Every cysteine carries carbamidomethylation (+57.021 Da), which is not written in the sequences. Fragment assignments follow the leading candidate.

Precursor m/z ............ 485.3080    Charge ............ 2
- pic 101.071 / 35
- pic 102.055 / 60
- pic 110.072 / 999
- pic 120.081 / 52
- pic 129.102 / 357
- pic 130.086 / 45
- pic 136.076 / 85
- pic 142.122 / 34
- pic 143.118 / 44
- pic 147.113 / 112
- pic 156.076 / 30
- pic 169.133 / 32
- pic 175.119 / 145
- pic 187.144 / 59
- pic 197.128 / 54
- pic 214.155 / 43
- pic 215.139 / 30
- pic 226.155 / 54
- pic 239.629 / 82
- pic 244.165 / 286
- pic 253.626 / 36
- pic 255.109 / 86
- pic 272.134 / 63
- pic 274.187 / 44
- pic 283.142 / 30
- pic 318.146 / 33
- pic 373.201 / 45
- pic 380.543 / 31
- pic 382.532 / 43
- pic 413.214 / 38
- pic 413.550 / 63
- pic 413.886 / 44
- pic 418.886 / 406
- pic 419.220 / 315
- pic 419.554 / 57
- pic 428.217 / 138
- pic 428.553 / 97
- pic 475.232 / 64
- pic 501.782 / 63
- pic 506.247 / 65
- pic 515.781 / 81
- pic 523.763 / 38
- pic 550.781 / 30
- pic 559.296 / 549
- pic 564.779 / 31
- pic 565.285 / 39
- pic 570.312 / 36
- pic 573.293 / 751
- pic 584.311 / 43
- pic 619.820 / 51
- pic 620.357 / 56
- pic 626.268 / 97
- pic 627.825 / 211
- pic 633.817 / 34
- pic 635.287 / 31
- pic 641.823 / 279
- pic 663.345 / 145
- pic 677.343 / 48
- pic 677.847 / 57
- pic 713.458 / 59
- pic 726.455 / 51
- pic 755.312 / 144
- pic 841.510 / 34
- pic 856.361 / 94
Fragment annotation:
m/z 101.071: imm(Q)
m/z 129.102: y1-H2O
m/z 130.086: y1-NH3
m/z 147.113: y1
m/z 226.155: y2-H2O
m/z 244.165: y2
m/z 713.458: y7
m/z 726.455: b7
m/z 841.510: y8
Plausible peptides:
* KQLTVGVPK | 55%
Precursor neutral mass: 968.601 Da

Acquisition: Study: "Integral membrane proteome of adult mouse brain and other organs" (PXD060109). Source organism: Mus musculus. Sample details: genotype: wild type; material: spleen; extract: integral membrane fraction (carbonate-extracted); time: adult. Enzyme used for proteolysis: trypsin.